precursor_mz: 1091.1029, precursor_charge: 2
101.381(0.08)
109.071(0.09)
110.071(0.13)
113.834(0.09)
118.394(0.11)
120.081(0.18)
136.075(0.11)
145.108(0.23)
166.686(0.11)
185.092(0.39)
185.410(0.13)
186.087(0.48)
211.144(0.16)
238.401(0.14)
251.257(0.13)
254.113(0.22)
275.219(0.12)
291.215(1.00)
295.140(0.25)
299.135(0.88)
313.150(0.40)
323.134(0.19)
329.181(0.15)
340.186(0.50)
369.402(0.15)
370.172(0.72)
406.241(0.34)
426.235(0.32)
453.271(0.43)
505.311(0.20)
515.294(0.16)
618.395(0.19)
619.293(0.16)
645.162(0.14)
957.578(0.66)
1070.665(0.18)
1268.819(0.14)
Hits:
  (ac)-AANATTNPSQLLPLELVDK(itraq4) (confidence 0.90)
PTMs: acetylation on the N-terminus and an iTRAQ 4-plex tag on K19
Error: +4.7 ppm
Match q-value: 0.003
Protein match: U6 snRNA-associated Sm-like protein LSm5 (Lsm5, P62322)
Residues: 2-20
Species: Mus musculus
Order not fixed by the main ion series: A1-A2, T5-L11, P13-E15
Assignments: cleaved tag = 145.11 | b2 = 185.09 | int AN = 186.09 | int LP = 211.14 | y1 = 291.22 | int TNP-H2O = 295.14 | b3 = 299.14 | int TNP = 313.15 | int SQL = 329.18 | int PLE = 340.19 | b4 = 370.17 | y2 = 406.24 | int PSQL = 426.24 | int LPLE = 453.27 | y3 = 505.31 | y4 = 618.40 | y7 = 957.58 | y8 = 1070.67

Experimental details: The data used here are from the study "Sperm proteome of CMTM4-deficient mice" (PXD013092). The biological source of the sample is Mus musculus. Experimental condition: material: sperm; itraq mix: Cmtm4 knockout and wild type. Proteolytic enzyme: trypsin. The spectra were recorded on Q Exactive.